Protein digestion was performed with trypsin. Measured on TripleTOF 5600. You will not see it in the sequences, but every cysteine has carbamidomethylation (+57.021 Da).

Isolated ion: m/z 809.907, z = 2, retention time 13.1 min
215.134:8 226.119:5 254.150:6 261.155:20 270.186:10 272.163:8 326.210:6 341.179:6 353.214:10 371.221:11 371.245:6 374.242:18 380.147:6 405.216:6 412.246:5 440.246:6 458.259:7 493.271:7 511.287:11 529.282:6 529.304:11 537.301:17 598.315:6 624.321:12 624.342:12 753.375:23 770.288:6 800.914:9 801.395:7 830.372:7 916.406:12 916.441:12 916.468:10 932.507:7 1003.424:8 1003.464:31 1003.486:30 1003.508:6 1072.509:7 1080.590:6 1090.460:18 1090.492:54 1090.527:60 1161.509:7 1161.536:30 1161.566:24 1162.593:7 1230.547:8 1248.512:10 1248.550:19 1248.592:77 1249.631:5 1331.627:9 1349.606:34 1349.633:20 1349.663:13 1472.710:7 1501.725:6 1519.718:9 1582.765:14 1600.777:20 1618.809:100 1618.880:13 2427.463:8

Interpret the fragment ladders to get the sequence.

The 2+ precursor ion, m/z 809.907, has neutral mass 1617.799 Da.

In the y series, reading runs from the C-terminus and begins at water plus a proton (19.018):
y2 261.155: +242.137 = a gap consistent with E + L/I, or K + N
y3 374.242: +113.087 = L/I
y4 537.301: +163.059 = Y
y5 624.342: +87.041 = S
y6 753.375: +129.033 = E
y7 916.441: +163.066 = Y
y8 1003.464: +87.023 = S
y9 1090.492: +87.028 = S
y10 1161.536: +71.044 = A
y12 1349.633: +188.097 = a gap consistent with S + T
From the last y ion to the intact peptide (MH+): 269.17 = a gap consistent with L/I + R

The b ladder begins at 1.007 (a proton) and is read from the N-terminus:
b? 270.186: +269.179 = a gap consistent with L/I + R
b? 458.259: +188.073 = a gap consistent with G + M, or S + T
b? 529.304: +71.045 = A
b? 1472.710: +943.406 = a gap of unknown composition
MH+ minus water minus the last b ion: 128.09 = K

Across the two ladders, b 1472.710 to the complement of y 261.155: 114.05 = N

So far the sequence reads [269.179][188.073]ASSYESYLNK, with masses in place of the unread parts. L is written for L/I.

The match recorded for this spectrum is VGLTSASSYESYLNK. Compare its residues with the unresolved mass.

The gap of 269.179 is VGL, calculated 269.174.
The gap of 188.073 is TS, calculated 188.080.
Total: 1617.789 Da calculated, 1617.799 Da from the precursor.

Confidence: 99%
Labelled peaks: 261.155 y2 | 374.242 y3 | 537.301 y4 | 624.342 y5 | 753.375 y6 | 916.441 y7 | 1003.464 y8 | 1090.492 y9 | 1161.536 y10 | 1248.592 y11 | 1349.633 y12 | 1519.718 y14 | 270.186 b3 | 458.259 b5 | 529.304 b6 | 1472.710 b14 | 1072.509 y9-18 | 1230.547 y11-18 | 1331.627 y12-18 | 1501.725 y14-18 | 353.214 b4-18 | 440.246 b5-18 | 511.287 b6-18 | 598.315 b7-18 | 801.395 p-17^2 | 380.147 internal SYE